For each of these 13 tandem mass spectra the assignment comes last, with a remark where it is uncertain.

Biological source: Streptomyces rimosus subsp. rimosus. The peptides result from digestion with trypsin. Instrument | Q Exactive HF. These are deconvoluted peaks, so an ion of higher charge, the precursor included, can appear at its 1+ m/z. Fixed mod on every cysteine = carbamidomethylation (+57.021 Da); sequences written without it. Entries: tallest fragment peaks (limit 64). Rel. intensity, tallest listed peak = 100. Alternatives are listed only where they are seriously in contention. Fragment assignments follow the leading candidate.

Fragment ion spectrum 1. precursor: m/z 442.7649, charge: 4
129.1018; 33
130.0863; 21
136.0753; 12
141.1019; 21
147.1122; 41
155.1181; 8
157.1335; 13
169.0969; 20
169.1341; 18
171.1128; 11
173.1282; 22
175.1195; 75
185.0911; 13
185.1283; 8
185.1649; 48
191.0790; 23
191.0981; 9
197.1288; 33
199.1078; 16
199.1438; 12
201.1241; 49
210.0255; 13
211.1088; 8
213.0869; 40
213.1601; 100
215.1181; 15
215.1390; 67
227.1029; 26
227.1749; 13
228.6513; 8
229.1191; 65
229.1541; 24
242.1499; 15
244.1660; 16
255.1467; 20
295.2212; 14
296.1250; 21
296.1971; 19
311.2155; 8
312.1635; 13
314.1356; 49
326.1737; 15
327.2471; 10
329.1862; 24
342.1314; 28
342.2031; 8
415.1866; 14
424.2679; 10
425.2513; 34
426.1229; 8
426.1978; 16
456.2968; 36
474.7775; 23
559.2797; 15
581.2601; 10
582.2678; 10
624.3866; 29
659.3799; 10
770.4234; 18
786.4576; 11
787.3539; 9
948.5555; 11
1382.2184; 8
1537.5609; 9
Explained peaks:
b2	213.1601
y1	175.1195
a2	185.1649
y4	456.2968
y6	624.3866
b8++	474.7775
b8	948.5555
y4++	228.6513
Suggested sequence: VLHRPTPFPVPAPALR
ID confidence: 90%
Calculated mass: 1767.0308 Da
Explained intensity: 23%

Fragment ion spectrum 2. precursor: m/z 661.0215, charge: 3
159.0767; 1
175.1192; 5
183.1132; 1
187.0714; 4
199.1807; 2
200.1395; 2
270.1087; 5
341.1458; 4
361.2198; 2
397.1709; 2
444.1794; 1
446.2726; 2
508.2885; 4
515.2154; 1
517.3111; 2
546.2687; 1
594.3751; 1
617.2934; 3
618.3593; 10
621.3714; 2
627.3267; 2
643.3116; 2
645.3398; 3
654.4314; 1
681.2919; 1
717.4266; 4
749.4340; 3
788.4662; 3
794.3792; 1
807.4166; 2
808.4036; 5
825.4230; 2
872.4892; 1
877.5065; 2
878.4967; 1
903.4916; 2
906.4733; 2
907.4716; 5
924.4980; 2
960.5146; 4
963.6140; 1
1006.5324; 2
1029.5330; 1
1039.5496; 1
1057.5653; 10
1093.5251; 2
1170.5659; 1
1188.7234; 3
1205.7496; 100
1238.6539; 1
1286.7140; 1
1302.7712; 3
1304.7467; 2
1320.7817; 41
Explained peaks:
y11	1057.5653
y6	618.3593
int. PGD	270.1087
y1	175.1192
b7-NH3	808.4036
b8-NH3	907.4716
y10	960.5146
int. PGDA	341.1458
y7	717.4266
y8	788.4662
b6-NH3	645.3398
y5	517.3111
b7-H2O	807.4166
b8	924.4980
y4	446.2726
b7	825.4230
y9	903.4916
b5-NH3	546.2687
y11-H2O	1039.5496
Suggested sequence: QPVHTVYVPGDAVTAGTIR
ID confidence: 99%
Calculated mass: 1980.0429 Da
Explained intensity: 26%

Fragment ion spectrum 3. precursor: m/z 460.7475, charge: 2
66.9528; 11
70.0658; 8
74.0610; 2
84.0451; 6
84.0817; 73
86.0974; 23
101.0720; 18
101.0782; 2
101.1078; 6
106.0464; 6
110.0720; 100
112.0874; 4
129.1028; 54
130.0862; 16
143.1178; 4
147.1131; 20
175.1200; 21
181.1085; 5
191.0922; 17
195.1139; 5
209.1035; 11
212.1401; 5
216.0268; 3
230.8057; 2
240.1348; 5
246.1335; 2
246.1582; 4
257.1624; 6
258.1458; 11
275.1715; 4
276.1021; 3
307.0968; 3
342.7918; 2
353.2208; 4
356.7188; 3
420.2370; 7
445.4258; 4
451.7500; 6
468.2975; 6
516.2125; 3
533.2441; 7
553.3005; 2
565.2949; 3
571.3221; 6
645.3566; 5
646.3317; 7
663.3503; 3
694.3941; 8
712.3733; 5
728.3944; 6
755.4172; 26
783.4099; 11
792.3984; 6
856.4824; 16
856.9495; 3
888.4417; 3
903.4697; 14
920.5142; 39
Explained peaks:
immonium K-NH3	84.0817
y1-H2O	129.1028
immonium L/I	86.0974
y1	147.1131
immonium Q	101.0720
y1-NH3	130.0862
y2-NH3	258.1458
b5	646.3317
b4	533.2441
y2-H2O	257.1624
y6	792.3984
immonium E-H2O	84.0451
a1	101.1078
prec-H2O++	451.7500
y6-CH4SO	728.3944
y5	645.3566
b2-CH4SO	212.1401
y2	275.1715
b4-NH3	516.2125
Suggested sequence: KM(+15.99)QEIQK
ID confidence: 99%
Calculated mass: 919.4797 Da
Explained intensity: 42%

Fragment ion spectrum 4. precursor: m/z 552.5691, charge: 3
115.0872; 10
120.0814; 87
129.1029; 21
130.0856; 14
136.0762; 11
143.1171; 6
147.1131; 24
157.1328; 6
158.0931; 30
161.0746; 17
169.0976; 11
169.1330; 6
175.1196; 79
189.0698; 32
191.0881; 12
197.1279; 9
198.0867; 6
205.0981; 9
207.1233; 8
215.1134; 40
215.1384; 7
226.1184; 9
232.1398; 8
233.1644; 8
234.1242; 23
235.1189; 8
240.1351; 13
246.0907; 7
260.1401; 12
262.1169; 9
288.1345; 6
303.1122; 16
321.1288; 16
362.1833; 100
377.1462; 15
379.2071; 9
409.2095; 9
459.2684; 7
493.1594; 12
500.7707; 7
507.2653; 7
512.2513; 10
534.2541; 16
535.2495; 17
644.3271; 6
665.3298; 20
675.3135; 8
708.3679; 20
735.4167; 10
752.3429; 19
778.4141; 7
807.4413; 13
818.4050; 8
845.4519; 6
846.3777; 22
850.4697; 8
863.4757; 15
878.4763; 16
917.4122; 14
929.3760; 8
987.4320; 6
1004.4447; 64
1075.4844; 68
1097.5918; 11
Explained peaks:
immonium F	120.0814
y10	1075.4844
y9	1004.4447
b2	189.0698
y1	147.1131
y7	846.3777
y1-H2O	129.1029
a2	161.0746
int. GMN	303.1122
y1-NH3	130.0856
y8	917.4122
y3	409.2095
y5	675.3135
Suggested sequence: MGMNFASAGNHEFDK
ID confidence: 99%
Calculated mass: 1654.6868 Da
Explained intensity: 35%

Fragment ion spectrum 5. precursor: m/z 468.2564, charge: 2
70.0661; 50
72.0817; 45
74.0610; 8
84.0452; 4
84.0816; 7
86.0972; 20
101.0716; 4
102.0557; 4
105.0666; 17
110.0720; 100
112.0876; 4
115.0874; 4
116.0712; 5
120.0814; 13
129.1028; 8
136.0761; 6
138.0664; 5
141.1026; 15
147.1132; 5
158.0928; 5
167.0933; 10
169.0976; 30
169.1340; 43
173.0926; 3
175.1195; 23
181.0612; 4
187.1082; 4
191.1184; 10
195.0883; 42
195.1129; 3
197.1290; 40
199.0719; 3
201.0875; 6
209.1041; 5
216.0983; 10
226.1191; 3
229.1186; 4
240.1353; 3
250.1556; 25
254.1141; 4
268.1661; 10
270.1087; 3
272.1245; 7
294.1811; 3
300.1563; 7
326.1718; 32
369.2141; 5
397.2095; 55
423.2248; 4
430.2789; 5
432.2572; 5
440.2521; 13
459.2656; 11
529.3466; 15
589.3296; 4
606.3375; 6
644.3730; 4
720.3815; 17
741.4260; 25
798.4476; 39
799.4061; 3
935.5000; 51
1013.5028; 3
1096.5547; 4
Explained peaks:
immonium H	110.0720
immonium P	70.0661
immonium V	72.0817
b2	195.0883
y8	798.4476
y7	741.4260
y1	175.1195
immonium L/I	86.0972
y5	529.3466
a2	167.0933
y4	430.2789
y1-NH3	158.0928
immonium R-NH3	112.0876
y6	644.3730
int. GPD	270.1087
Suggested sequence: HGPDVAALR
ID confidence: 99%
Calculated mass: 934.4985 Da
Explained intensity: 42%

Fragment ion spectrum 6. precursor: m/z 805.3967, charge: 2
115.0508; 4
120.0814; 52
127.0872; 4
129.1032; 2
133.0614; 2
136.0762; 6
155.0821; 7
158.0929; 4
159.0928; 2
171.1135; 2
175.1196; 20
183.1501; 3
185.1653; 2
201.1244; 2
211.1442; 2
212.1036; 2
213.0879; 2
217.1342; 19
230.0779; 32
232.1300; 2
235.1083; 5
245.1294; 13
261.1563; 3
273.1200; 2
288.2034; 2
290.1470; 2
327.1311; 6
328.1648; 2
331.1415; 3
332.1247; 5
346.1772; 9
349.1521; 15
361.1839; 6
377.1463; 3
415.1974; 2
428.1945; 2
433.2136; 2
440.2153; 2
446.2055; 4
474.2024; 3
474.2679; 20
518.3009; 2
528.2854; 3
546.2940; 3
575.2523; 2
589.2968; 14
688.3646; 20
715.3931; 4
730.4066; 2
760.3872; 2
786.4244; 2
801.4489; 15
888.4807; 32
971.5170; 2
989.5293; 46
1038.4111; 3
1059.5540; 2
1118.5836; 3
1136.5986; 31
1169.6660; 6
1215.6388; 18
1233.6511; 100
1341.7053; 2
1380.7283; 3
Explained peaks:
y11	1233.6511
immonium F	120.0814
y9	989.5293
y8	888.4807
b3	230.0779
y10	1136.5986
y6	688.3646
y4	474.2679
y1	175.1196
int. FP-CO	217.1342
y11-H2O	1215.6388
a4	349.1521
y7	801.4489
y5	589.2968
int. FP	245.1294
int. PFT	346.1772
y3	361.1839
y1-NH3	158.0929
a5	446.2055
b2	115.0508
y12	1380.7283
y10-H2O	1118.5836
int. PFTSL	546.2940
b5	474.2024
b4	377.1463
y2	290.1470
int. PFT-H2O	328.1648
y9-H2O	971.5170
int. SL	201.1244
y2-NH3	273.1200
Suggested sequence: GGDFPFTSLVDLADR
ID confidence: 99%
Calculated mass: 1608.7784 Da
Explained intensity: 83%

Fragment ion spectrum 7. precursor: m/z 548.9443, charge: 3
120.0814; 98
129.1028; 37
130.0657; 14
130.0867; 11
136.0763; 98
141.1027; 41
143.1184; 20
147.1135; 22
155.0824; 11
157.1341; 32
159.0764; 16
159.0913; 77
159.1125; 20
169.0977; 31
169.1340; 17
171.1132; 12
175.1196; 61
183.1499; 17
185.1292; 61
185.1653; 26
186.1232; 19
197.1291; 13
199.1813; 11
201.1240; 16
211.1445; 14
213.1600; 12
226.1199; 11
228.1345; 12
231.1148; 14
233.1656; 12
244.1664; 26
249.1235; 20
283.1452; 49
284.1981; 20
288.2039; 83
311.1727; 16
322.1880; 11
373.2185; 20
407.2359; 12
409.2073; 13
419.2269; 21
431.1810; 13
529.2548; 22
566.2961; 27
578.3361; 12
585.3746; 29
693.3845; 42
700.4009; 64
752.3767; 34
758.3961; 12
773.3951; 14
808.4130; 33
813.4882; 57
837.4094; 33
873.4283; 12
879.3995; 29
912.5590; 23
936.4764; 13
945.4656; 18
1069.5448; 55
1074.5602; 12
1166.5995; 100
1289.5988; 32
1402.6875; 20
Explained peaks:
y1-H2O	129.1028
b2-NH3	169.0977
y1	147.1135
y14	1402.6875
b2	186.1232
b3-NH3	226.1199
y1-NH3	130.0867
Suggested sequence: KGGKPGDEGETAGKADK
ID confidence: 60%

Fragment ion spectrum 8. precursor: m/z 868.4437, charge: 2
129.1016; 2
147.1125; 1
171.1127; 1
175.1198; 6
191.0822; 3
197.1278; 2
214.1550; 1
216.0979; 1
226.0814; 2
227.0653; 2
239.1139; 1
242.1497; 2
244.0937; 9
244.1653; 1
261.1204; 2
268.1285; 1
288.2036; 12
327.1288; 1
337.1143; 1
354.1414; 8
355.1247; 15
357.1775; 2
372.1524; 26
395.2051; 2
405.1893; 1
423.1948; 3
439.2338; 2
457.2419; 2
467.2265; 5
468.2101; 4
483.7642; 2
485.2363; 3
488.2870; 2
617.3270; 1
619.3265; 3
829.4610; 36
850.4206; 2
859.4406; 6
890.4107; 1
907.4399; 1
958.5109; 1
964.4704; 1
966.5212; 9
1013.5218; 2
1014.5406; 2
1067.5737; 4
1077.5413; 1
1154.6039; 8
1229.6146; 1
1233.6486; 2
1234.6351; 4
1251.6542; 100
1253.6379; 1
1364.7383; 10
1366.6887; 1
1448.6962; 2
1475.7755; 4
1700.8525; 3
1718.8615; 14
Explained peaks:
y11	1251.6542
y7	829.4610
b3	372.1524
b3-NH3	355.1247
y2	288.2036
y12	1364.7383
y8	966.5212
b2	244.0937
y10	1154.6039
b3-H2O	354.1414
y1	175.1198
prec-H2O++	859.4406
b4-H2O	467.2265
y9	1067.5737
y13-NH3	1475.7755
y11-NH3	1234.6351
b4-NH3	468.2101
b4	485.2363
y5	619.3265
y4	488.2870
b2-NH3	227.0653
b2-H2O	226.0814
y11-H2O	1233.6486
a4	457.2419
int. DQL	357.1775
int. QL	242.1497
y8++	483.7642
b13	1448.6962
a2	216.0979
int. TH	239.1139
b8-NH3	890.4107
y11-H2O++	617.3270
int. QL-CO	214.1550
Suggested sequence: QDQLPSTHPIMAEIR
ID confidence: 99%
Calculated mass: 1734.8723 Da
Explained intensity: 85%

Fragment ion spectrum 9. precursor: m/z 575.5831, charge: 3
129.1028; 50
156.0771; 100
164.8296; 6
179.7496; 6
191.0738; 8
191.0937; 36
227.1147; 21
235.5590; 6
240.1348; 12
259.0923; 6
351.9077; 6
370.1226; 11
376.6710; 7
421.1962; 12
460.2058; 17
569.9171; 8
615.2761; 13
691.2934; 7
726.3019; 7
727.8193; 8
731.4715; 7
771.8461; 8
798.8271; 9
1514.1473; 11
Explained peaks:
y1	156.0771
y2	227.1147
y6	615.2761
y4	421.1962
b2-H2O	240.1348
y15++	798.8271
y7++	376.6710
int. EE	259.0923
Suggested sequence: KEEEEAEAGHGHGHAH
ID confidence: 90%
Calculated mass: 1723.7299 Da
Explained intensity: 47%

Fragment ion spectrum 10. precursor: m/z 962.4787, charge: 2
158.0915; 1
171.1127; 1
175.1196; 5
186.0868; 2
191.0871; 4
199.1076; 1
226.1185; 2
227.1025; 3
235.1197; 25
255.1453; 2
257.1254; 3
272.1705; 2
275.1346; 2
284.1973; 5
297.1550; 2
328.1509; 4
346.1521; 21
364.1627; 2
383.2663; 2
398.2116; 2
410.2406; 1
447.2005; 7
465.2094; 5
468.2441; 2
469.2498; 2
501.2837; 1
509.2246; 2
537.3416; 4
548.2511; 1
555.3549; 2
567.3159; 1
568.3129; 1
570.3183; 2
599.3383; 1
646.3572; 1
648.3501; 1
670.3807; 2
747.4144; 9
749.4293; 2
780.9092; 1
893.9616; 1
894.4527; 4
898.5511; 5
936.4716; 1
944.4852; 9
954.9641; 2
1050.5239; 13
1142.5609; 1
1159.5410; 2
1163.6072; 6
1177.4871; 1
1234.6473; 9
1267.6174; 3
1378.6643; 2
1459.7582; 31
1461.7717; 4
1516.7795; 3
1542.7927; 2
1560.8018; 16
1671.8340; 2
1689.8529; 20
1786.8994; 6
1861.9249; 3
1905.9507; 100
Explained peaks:
y14	1459.7582
b2	235.1197
b3-H2O	346.1521
y16	1689.8529
y15	1560.8018
y10	1050.5239
y12	1234.6473
y7	747.4144
b4-H2O	447.2005
y17	1786.8994
y11	1163.6072
y1	175.1196
b4	465.2094
int. PET	328.1509
int. PE	227.1025
int. PQA	297.1550
b11-H2O	1159.5410
y2	272.1705
y16-H2O	1671.8340
int. PQ	226.1185
y15-H2O	1542.7927
y2-NH3	255.1453
b3	364.1627
int. PQAI	410.2406
y15++	780.9092
int. TP-CO	171.1127
y6	648.3501
int. TP	199.1076
y17++	893.9616
y5	501.2837
y1-NH3	158.0915
Suggested sequence: HPETPQAISTDVFGTAPR
ID confidence: 99%
Calculated mass: 1922.9486 Da
Explained intensity: 54%

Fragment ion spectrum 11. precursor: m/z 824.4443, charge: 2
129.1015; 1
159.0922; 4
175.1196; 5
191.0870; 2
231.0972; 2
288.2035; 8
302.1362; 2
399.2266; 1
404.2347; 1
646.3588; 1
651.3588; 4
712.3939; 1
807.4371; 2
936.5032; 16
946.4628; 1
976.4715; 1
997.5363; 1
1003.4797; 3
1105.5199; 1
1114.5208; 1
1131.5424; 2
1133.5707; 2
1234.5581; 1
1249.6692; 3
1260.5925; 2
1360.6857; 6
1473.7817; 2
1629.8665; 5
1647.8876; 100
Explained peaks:
prec	1647.8876
y7	936.5032
y2	288.2035
b12	1360.6857
y1	175.1196
y5	651.3588
y10	1249.6692
b13	1473.7817
y9-NH3	1133.5707
b4	399.2266
b9	997.5363
b7	712.3939
Suggested sequence: LGVEVVDERPHELR
ID confidence: 90%
Calculated mass: 1646.8740 Da
Explained intensity: 82%

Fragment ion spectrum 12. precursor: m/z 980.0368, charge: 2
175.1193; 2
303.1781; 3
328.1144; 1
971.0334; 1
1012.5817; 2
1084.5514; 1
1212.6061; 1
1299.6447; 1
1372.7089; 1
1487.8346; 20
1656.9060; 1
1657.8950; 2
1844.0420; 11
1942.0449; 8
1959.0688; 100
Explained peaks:
prec	1959.0688
y13	1487.8346
y16	1844.0420
y2	303.1781
y9	1012.5817
y1	175.1193
prec-H2O++	971.0334
b15	1656.9060
Suggested sequence: DKLDGYVRPLLAVSEQR
ID confidence: 90%
Calculated mass: 1958.0585 Da
Explained intensity: 90%

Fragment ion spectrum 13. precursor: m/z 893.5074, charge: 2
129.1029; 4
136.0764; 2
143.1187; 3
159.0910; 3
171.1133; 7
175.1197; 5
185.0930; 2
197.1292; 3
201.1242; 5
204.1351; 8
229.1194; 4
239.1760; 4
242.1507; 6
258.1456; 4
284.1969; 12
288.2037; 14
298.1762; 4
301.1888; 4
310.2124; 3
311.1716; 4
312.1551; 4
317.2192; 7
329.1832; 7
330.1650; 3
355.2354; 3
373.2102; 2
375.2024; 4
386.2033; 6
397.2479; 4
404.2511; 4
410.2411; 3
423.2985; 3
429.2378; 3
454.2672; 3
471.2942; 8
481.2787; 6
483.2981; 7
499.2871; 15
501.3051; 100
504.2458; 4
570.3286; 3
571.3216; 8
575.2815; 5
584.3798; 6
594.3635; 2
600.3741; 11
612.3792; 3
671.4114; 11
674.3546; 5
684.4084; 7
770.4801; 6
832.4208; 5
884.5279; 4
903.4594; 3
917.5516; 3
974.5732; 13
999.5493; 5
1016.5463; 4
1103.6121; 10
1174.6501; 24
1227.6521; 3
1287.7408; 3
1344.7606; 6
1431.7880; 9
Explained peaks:
y5	501.3051
y12	1174.6501
b6	499.2871
y10	974.5732
b3	284.1969
y6	600.3741
y7	671.4114
y11	1103.6121
y15	1431.7880
a6	471.2942
y2	204.1351
int. GLAS	329.1832
b2	171.1133
y3	317.2192
y5-H2O	483.2981
b6-H2O	481.2787
int. GLA	242.1507
y14	1344.7606
y8	770.4801
a7	584.3798
int. SL	201.1242
y1-H2O	129.1029
b11	1016.5463
int. VPSL	397.2479
y4	404.2511
int. GFVA	375.2024
int. PSL	298.1762
int. SGI	258.1456
y9	917.5516
a2	143.1187
int. VP	197.1292
b7	612.3792
b4	355.2354
y13	1287.7408
b7-H2O	594.3635
int. PS	185.0930
Suggested sequence: IGLASGIAEGFVAVPSLGK
ID confidence: 99%
Calculated mass: 1785.0036 Da
Explained intensity: 73%